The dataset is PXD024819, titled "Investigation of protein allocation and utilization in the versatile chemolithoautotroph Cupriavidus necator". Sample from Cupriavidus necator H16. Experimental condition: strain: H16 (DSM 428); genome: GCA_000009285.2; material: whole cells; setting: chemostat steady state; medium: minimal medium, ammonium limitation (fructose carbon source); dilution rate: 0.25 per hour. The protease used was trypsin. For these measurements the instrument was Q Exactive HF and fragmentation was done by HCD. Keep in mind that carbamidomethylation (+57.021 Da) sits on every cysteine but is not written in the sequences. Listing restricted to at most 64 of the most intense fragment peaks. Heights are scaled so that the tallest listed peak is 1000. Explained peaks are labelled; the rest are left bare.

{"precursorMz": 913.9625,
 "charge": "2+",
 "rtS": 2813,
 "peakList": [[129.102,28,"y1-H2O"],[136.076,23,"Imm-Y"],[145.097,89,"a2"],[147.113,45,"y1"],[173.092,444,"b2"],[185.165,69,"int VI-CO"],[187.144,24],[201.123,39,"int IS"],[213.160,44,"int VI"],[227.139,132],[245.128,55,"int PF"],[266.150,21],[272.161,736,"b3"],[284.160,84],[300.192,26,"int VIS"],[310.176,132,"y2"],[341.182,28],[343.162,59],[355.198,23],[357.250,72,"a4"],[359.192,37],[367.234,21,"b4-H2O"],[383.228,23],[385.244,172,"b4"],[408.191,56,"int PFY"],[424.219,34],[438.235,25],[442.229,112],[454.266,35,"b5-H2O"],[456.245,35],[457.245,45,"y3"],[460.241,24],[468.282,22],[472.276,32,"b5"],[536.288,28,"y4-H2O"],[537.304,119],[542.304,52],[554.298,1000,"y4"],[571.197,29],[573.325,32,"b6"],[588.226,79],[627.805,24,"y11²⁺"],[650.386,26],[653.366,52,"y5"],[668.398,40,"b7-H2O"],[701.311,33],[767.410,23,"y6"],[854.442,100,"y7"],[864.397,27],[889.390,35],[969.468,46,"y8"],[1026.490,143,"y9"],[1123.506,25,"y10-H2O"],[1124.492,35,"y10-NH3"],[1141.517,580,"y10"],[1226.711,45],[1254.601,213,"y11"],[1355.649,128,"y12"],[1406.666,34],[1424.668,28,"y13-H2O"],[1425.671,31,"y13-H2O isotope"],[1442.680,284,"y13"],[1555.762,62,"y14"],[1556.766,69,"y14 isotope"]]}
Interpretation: TAVISTIN(deam)GDSNVPFYK
Conf.: 99%
Precursor mass error: +0.4 ppm
Neutral mass: 1825.910 Da
Order not fixed by the main ion series: T1-A2